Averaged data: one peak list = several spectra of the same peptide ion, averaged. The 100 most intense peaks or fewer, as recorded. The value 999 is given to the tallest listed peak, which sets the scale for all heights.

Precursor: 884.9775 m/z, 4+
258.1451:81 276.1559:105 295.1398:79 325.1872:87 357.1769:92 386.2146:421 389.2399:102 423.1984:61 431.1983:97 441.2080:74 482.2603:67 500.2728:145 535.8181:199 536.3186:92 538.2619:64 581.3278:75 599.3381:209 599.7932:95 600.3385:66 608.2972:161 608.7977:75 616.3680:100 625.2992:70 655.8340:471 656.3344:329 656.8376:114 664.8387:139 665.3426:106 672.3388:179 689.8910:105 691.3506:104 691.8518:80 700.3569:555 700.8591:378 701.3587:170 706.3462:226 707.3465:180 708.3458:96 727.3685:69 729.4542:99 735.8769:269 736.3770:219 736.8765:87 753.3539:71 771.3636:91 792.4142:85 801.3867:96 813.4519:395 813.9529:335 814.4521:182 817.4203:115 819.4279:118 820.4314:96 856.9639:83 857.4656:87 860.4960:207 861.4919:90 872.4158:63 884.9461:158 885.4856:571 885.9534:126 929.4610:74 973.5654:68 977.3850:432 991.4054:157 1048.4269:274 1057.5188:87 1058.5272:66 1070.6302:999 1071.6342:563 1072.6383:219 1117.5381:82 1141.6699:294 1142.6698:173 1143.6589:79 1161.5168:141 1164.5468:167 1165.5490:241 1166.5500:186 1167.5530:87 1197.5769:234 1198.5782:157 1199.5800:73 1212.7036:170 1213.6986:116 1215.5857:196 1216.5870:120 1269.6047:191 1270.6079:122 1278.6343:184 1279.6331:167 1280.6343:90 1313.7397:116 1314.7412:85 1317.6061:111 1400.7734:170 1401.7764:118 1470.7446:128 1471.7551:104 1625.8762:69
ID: LGTEVVSDQQGTIAALLGASPGASTAAPIMLNLLEK
Chance of being right: 0.99
Modifications: none
Formula: C154H262N40O52S
Share of listed intensity explained: 42%
Bonds covered: 18 of 35
Order taken from the database: L1-V5, S7-Q9, G11-T12, I13-A15, L16-A19, P21-A23, P28-I29, N32-L33, E35-K36
Fragment assignments: 1070.6302 [y9] | 1071.6342 [y9 isotope] | 813.4519 [y16^2] | 813.9529 [y16^2 isotope] | 1141.6699 [y10] | 1197.5769 [b12-H2O] | 1072.6383 [y9 2nd isotope] | 599.3381 [b6] | 860.4960 [y7] | 535.8181 [y9^2] | 1215.5857 [b12] | 814.4521 [y16^2 2nd isotope] | 1142.6698 [y10 isotope] | 1400.7734 [y13] | 1212.7036 [y11] | 1198.5782 [b12-H2O isotope] | 500.2728 [b5] | 1470.7446 [b15] | 1216.5870 [b12 isotope] | 1401.7764 [y13 isotope] | 1313.7397 [y12] | 1213.6986 [y11 isotope] | 276.1559 [y2] | 1471.7551 [b15 isotope] | 389.2399 [y3] | 616.3680 [y5] | 729.4542 [y6] | 536.3186 [y9^2 isotope] | 861.4919 [y7 isotope] | 1057.5188 [b10] | 857.4656 [y17^2 isotope] | 1314.7412 [y12 isotope] | 856.9639 [y17^2] | 258.1451 [y2-H2O] | 1143.6589 [y10 2nd isotope] | 581.3278 [b6-H2O] | 929.4610 [b9] | 1199.5800 [b12-H2O 2nd isotope] | 482.2603 [b5-H2O] | 1058.5272 [b10 isotope] | 600.3385 [b6 isotope]

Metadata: Organism(s): Escherichia coli. MS/MS fragmentation: HCD.